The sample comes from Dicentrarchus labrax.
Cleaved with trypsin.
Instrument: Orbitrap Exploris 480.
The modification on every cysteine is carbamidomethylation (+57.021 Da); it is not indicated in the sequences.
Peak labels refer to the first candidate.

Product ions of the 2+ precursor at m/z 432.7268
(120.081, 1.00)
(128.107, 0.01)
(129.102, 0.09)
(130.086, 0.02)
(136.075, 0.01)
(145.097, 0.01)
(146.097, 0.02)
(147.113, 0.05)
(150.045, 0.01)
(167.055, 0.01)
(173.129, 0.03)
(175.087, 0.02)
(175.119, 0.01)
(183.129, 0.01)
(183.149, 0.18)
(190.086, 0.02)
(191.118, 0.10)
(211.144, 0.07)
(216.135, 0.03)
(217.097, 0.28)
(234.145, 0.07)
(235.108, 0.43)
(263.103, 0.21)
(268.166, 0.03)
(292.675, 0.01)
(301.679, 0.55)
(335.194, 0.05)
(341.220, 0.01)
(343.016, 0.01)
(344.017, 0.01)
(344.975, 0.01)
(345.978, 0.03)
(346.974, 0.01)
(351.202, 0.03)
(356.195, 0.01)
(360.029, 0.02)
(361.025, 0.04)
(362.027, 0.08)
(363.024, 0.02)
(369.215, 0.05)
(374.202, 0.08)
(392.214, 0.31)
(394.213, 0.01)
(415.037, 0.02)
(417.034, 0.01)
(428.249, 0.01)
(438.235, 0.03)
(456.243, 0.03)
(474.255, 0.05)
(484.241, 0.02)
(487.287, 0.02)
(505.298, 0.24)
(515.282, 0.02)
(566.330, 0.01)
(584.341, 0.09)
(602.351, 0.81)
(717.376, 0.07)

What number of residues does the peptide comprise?
The peptide has 8 residues.

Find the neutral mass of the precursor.
Neutral mass: 863.439 Da; formula: (m/z − 1.00728) × 2.

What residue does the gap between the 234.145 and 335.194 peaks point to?
The peaks are 101.049 apart, matching threonine (T) with residue mass 101.048.

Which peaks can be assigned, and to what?
147.113: y1 +K, 234.145: y2 +S, 335.194: y3 +T, 392.214: y4 +G, 505.298: y5 +L, 602.351: y6 +P, 301.679: y6^2+, 717.376: y7 +D, 263.103: b2 +FD, 129.102: y1-H2O, 130.086: y1-NH3, 216.135: y2-H2O, 374.202: y4-H2O, 487.287: y5-H2O, 584.341: y6-H2O, 292.675: y6-H2O^2+, 235.108: a2, 183.149: internal-PL-CO, 211.144: internal-PL, 268.166: internal-PLG, 369.215: internal-PLGT, 456.243: internal-PLGTS, 120.081: Imm-F

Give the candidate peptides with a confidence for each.
FDPLGTSK - secure, 99%

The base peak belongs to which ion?
That's Imm-F at m/z 120.081, in other words the immonium ion of phenylalanine.